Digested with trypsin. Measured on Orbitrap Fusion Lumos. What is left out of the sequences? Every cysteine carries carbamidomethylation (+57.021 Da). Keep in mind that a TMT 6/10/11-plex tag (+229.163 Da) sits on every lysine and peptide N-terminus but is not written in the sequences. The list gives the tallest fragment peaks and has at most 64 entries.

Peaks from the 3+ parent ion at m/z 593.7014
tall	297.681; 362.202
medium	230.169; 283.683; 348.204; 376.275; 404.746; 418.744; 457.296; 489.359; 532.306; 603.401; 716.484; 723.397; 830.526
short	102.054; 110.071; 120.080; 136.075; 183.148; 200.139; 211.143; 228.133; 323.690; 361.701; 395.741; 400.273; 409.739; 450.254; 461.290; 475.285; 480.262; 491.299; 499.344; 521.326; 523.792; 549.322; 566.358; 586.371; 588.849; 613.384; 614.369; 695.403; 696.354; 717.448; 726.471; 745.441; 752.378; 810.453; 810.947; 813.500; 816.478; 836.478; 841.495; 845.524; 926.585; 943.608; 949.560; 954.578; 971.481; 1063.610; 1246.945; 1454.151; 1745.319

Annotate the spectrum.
[(102.05, "imm E"), (110.07, "imm H"), (200.14, "internal-IN-CO"), (228.13, "internal-IN"), (230.17, "tag ion"), (297.68, "b4++"), (362.20, "b5++"), (376.28, "y1"), (400.27, "b2"), (409.74, "b6-H2O++"), (418.74, "b6++"), (457.30, "b3"), (475.29, "b7++"), (489.36, "y2"), (523.79, "b8-NH3++"), (532.31, "b8++"), (586.37, "y3-NH3"), (588.85, "b9++"), (603.40, "y3"), (695.40, "a5"), (716.48, "y4"), (723.40, "b5"), (813.50, "y5-NH3"), (830.53, "y5"), (836.48, "b6"), (926.59, "y6-NH3"), (943.61, "y6"), (949.56, "b7"), (1063.61, "b8")]

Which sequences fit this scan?
GIGHEIININLK - confident, 99%

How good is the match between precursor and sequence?
Error +0.2 ppm vs. calculated m/z 593.7013.